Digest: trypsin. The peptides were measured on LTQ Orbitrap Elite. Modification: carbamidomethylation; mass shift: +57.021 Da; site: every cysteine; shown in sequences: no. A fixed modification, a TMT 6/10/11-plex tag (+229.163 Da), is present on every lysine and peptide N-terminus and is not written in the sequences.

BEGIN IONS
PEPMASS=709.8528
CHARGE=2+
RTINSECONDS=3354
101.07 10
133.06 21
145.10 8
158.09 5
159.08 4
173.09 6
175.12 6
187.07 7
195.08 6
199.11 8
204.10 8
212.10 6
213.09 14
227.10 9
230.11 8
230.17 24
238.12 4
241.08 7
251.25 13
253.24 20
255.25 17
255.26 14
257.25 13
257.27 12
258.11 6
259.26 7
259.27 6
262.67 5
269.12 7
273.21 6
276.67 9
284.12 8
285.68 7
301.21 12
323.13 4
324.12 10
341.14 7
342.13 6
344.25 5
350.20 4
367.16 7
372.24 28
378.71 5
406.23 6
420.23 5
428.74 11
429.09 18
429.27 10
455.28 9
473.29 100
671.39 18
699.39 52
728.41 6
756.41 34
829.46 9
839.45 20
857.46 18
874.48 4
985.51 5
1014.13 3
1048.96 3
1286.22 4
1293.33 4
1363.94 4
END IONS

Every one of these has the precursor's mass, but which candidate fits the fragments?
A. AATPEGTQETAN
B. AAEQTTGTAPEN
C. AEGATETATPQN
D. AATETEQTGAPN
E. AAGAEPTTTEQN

The answer is A.

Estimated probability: 99%
Assigned peaks: 133.06 -> y1 +N, 204.10 -> y2 +A, 301.21 -> b1 +A, 372.24 -> b2 +A, 473.29 -> b3 +T, 699.39 -> b5 +PE, 756.41 -> b6 +G, 857.46 -> b7 +T, 985.51 -> b8 +Q, 187.07 -> y2-17, 455.28 -> b3-18, 839.45 -> b7-18, 273.21 -> a1, 344.25 -> a2, 671.39 -> a5, 728.41 -> a6, 829.46 -> a7, 145.10 -> internal AT-28, 159.08 -> internal GT, 173.09 -> internal AT, 199.11 -> internal TP, 212.10 -> internal TQ-18, 227.10 -> internal PE, 230.11 -> internal TQ, 258.11 -> internal QE, 284.12 -> internal PEG, 101.07 -> immonium Q, 230.17 -> whole tag